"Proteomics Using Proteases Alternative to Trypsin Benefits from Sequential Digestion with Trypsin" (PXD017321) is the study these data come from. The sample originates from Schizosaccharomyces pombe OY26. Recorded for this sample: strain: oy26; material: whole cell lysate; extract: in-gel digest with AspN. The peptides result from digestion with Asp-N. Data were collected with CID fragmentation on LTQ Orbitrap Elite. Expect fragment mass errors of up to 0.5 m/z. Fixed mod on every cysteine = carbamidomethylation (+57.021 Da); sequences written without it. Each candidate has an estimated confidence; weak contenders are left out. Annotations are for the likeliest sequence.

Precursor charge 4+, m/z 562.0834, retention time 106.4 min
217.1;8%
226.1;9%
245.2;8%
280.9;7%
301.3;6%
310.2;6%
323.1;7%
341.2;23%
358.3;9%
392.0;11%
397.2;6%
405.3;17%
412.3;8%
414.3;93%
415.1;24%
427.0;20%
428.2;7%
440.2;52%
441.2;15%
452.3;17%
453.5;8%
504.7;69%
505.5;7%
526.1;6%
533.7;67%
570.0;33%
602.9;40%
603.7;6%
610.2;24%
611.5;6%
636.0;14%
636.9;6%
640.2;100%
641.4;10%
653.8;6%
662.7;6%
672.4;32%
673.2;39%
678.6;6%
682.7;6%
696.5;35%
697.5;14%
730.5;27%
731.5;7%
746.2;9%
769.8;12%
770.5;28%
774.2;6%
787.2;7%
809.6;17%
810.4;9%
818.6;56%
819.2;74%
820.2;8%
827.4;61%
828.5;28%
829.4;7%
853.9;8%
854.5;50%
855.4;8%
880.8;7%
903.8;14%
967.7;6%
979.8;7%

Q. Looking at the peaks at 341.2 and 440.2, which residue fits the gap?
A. Taking the difference yields 99.0, in agreement with valine (V), residue mass 99.1.

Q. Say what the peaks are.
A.
323.1,b(3)-H2O
341.2,b(3)
397.2,y(3)
412.3,a(4)
414.3,y(7)(2+)
427.0,y(11)(3+)
440.2,b(4)
441.2,b(4)+i
570.0,y(15)(3+)
602.9,y(16)(3+)
610.2,b(6)
636.0,y(17)(3+)
640.2,y(11)(2+)
673.2,y(5)
696.5,y(12)(2+)
730.5,y(6)
731.5,y(6)+i
769.8,y(13)(2+)
787.2,b(15)(2+)
818.6,y(14)(2+)
827.4,y(7)
828.5,y(7)+i
853.9,y(15)(2+)
903.8,y(16)(2+)
967.7,b(9)

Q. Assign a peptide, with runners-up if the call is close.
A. DPQVVAPFLPKLLPGLYHIK
Probability correct: 99%
Other possibilities: n/a